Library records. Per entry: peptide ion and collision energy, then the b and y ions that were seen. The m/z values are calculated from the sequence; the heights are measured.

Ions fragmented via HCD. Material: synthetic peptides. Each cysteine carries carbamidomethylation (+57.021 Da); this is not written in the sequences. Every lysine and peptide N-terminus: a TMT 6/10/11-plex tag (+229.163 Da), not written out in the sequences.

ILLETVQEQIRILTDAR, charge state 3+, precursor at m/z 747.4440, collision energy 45
[175.119,28] [y(1)];
[246.156,100] [y(2)];
[343.254,24] [b(1)];
[361.183,1] [y(3)];
[456.338,22] [b(2)];
[462.231,1] [y(4)];
[569.422,13] [b(3)];
[575.315,3] [y(5)];
[688.399,4] [y(6)];
[698.465,18] [b(4)];
[776.967,1] [b(11)^2];
[799.513,13] [b(5)];
[898.581,3] [b(6)];
[940.575,3] [b(14)^2];
[998.088,1] [b(15)^2];
[1026.640,3] [b(7)];
[1155.682,3] [b(8)];
[1283.741,2] [b(9)]

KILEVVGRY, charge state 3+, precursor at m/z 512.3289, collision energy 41
[182.081,9] [y(1)];
[294.218,24] [b(1)^2];
[350.760,18] [b(2)^2];
[395.204,5] [y(3)];
[407.302,19] [b(3)^2];
[471.823,100] [b(4)^2];
[494.272,9] [y(4)];
[521.357,45] [b(5)^2];
[570.891,13] [b(6)^2];
[587.428,5] [b(1)];
[593.341,22] [y(5)];
[599.402,13] [b(7)^2];
[722.383,18] [y(6)];
[813.596,3] [b(3)];
[835.467,20] [y(7)];
[942.639,8] [b(4)];
[948.551,15] [y(8)];
[1041.707,5] [b(5)]

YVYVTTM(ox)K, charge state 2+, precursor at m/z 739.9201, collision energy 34
[376.276,28] [y(1)];
[393.234,100] [b(1)];
[492.302,73] [b(2)];
[523.311,5] [y(2)];
[624.359,6] [y(3)];
[655.365,56] [b(3)];
[725.406,16] [y(4)];
[754.434,40] [b(4)];
[824.475,8] [y(5)];
[855.481,14] [b(5)];
[956.529,7] [b(6)];
[987.538,9] [y(6)];
[1086.607,6] [y(7)]

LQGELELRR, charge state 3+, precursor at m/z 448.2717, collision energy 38
[166.114,3] [y(2)^2];
[175.119,100] [y(1)];
[222.656,95] [y(3)^2];
[287.177,6] [y(4)^2];
[331.220,5] [y(2)];
[343.254,45] [b(1)];
[343.719,77] [y(5)^2];
[408.240,3] [y(6)^2];
[436.751,7] [y(7)^2];
[444.304,14] [y(3)];
[471.313,40] [b(2)];
[500.780,29] [y(8)^2];
[528.334,62] [b(3)];
[573.347,12] [y(4)];
[584.848,17] [b(8)^2];
[657.377,98] [b(4)];
[686.431,5] [y(5)];
[770.461,20] [b(5)];
[815.473,2] [y(6)];
[872.495,8] [y(7)];
[899.504,20] [b(6)];
[1000.553,3] [y(8)]

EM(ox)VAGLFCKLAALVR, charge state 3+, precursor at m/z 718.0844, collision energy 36
[175.119,100] [y(1)];
[274.187,6] [y(2)];
[359.213,44] [b(1)];
[387.271,6] [y(3)];
[458.309,11] [y(4)];
[500.347,11] [y(7)^2];
[506.248,11] [b(2)];
[529.346,17] [y(5)];
[580.363,11] [y(8)^2];
[605.317,11] [b(3)];
[642.430,17] [y(6)];
[653.897,22] [y(9)^2];
[676.354,11] [b(4)];
[710.439,11] [y(10)^2];
[733.375,17] [b(5)];
[738.950,22] [y(11)^2];
[755.912,22] [b(9)^2];
[774.468,39] [y(12)^2];
[812.454,11] [b(10)^2];
[824.003,33] [y(13)^2];
[846.459,17] [b(6)];
[847.972,17] [b(11)^2];
[883.491,39] [b(12)^2];
[897.520,6] [y(14)^2];
[940.033,28] [b(13)^2];
[989.567,17] [b(14)^2];
[1159.718,11] [y(8)];
[1306.787,11] [y(9)];
[1476.892,6] [y(11)];
[1547.929,6] [y(12)]

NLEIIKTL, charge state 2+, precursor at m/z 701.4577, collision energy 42
[344.213,62] [b(1)];
[457.297,27] [b(2)];
[585.387,11] [b(6)^2];
[586.340,100] [b(3)];
[590.407,30] [y(3)];
[635.910,3] [b(7)^2];
[699.424,56] [b(4)];
[703.492,22] [y(4)];
[812.508,23] [b(5)];
[816.576,12] [y(5)];
[945.618,8] [y(6)];
[1058.702,6] [y(7)]

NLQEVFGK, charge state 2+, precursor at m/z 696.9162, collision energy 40
[344.213,100] [b(1)];
[376.276,35] [y(1)];
[433.297,55] [y(2)];
[457.297,44] [b(2)];
[580.366,63] [y(3)];
[585.356,51] [b(3)];
[679.434,36] [y(4)];
[714.398,84] [b(4)];
[808.477,27] [y(5)];
[813.467,41] [b(5)];
[936.535,18] [y(6)];
[960.535,13] [b(6)];
[1017.557,7] [b(7)];
[1049.619,14] [y(7)]